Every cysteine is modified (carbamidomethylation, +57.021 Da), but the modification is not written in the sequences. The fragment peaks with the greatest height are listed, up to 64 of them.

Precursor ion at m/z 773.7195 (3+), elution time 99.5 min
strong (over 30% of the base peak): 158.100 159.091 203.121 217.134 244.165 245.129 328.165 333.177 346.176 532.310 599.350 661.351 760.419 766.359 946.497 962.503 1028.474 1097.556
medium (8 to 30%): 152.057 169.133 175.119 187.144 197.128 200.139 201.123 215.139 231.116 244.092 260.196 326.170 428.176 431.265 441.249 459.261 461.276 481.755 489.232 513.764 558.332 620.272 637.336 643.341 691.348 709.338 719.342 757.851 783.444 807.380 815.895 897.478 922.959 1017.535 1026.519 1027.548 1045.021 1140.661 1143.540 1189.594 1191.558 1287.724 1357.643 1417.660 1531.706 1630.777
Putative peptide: MVPFTIVNGGNGDAWVEAKGEK (0.99)
Share of listed intensity explained: 62%
Backbone bonds with an ion: 14 of 21
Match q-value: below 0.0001
From protein: Chaperone protein DnaK (dnaK, Q5LWJ6)
Species: Ruegeria pomeroyi
Assigned peaks: immonium W at 159.091, internal VP-CO at 169.133, internal TI-CO at 187.144, internal VP at 197.128, internal AK at 200.139, a2+ at 203.121, internal TI at 215.139, internal PF-CO at 217.134, b2+ at 231.116, internal GDA at 244.092, internal PF at 245.129, b3+ at 328.165, y3+ at 333.177, internal PFT at 346.176, internal PFTI at 459.261, y4+ at 461.276, y5+ at 532.310, y6-H2O+ at 643.341, y6+ at 661.351, y14++ at 709.338, y15-NH3++ at 757.851, y7+ at 760.419, y15++ at 766.359, y16-NH3++ at 807.380, y16++ at 815.895, y18++ at 922.959, y8+ at 946.497, y9+ at 1017.535, y20++ at 1045.021, y11+ at 1189.594, y14+ at 1417.660, y15+ at 1531.706, y16+ at 1630.777

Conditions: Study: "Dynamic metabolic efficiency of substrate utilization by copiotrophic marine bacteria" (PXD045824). Organisms in this study: Alteromonas macleodii and Ruegeria pomeroyi DSS-3. Conditions of this sample: strain: DSS-3; material: cells; medium: glucose + acetate. Protease for the digest: trypsin. Measurements were performed with Orbitrap Fusion as the instrument.